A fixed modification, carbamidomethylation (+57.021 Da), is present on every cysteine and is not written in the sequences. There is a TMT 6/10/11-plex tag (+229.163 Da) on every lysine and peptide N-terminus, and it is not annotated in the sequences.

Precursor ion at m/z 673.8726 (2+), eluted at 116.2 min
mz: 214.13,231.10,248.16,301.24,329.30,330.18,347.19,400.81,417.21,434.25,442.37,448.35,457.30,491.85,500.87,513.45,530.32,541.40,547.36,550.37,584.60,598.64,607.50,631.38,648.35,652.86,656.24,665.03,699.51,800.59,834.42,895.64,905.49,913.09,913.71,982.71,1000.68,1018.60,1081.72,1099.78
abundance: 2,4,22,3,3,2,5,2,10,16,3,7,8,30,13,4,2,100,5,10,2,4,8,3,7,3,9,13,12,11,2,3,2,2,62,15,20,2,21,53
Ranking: {"VLAGETLSVND": "99%"}
Modified residues: only the fixed ones
Chemical formula: C55[13C]4H100N13[15N]O21
Calculated monoisotopic mass: 1345.7292 Da
Mass error: +1.1 ppm
Share of listed intensity explained: 60%
Bonds covered: 8 of 10
Protein match: Interleukin enhancer-binding factor 3 (ILF3, Q12906)
Location: 183-193
Cleavage: one end was not made by the enzyme
Order taken from the database: G4-E5, N10-D11
Fragment annotation: 248.16 y2, 347.19 y3, 434.25 y4, 547.36 y5, 648.35 y6, 834.42 y8, 905.49 y9, 1018.60 y10, 329.30 b1, 442.37 b2, 513.45 b3, 699.51 b5, 800.59 b6, 913.71 b7, 1000.68 b8, 1099.78 b9, 231.10 y2-NH3, 417.21 y4-NH3, 530.32 y5-NH3, 631.38 y6-NH3, 895.64 b7-H2O, 982.71 b8-H2O, 1081.72 b9-H2O, 301.24 a1, 665.03 p-H2O^2

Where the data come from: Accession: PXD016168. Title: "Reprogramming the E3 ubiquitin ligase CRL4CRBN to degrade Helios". Origin (species): Homo sapiens. Sample details: run type: fraction series; strain: Jurkat; material: cells; health: T-cell acute lymphoblastic leukemia cell line; time: 4 hours; tmt channels: vehicle (DMSO) x3, ALV1 1 µM, ALV2 1 µM; fraction: 19. Cleaved with trypsin. The mass spectrometer used was Orbitrap Fusion Lumos, with CID as the fragmentation method. Fragment tolerance: 0.5 m/z.